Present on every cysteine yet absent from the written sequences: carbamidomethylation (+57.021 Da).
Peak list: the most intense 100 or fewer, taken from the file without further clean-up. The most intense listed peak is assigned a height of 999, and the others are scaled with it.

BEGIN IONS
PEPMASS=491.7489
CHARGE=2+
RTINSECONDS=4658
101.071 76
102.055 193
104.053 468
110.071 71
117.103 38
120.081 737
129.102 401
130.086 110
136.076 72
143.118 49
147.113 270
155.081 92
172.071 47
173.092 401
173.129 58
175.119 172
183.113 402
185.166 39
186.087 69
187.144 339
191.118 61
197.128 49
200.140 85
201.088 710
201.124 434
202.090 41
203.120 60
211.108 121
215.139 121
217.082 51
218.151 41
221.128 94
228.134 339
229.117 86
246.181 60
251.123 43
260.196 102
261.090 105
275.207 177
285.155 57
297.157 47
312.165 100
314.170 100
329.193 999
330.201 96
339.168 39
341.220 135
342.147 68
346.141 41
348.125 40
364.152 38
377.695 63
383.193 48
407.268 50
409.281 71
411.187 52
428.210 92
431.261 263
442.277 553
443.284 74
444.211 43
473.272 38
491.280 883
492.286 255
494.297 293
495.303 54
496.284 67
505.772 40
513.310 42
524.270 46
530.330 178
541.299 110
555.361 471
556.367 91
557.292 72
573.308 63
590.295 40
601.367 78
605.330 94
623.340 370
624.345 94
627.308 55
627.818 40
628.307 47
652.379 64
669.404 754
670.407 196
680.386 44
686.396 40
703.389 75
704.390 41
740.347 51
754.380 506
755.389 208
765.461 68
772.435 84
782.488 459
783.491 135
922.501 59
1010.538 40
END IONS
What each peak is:
147.113: y1 +K
260.196: y2 +L
407.268: y3 +F
494.297: y4 +S
623.340: y5 +E
754.380: y6 +M
377.695: y6++
229.117: b2 +EV
129.102: y1-H2O
130.086: y1-NH3
605.330: y5-H2O
211.108: b2-H2O
342.147: b3-H2O
102.055: a1
201.124: a2
346.141: int. ESF-H2O
348.125: int. MES
364.152: int. ESF
104.053: M immonium
120.081: F immonium
495.303: y4 isotope
624.345: y5 isotope
755.389: y6 isotope
Rank 1: EVMESFLK, probability 0.90 / EVMESFIK, probability 0.10
Leucine and isoleucine cannot be told apart here.
Calculated monoisotopic mass: 981.4841 Da
Mass error: -0.9 ppm
Intensity explained: 30%
Cleavages seen: 6 of 7
Precursor neutral mass: 981.483 Da
Another precursor seems to contribute: AELNLIPGR [z=2] - y1 175.119, b2 201.088, b3 314.170, y3 329.193, y4 442.277, b5 541.299, y5 555.361, y6 669.404, y7 782.488

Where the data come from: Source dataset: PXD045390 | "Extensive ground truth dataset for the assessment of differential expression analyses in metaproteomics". enzyme=trypsin. Instrument = Orbitrap Exploris 480; fragmentation = HCD.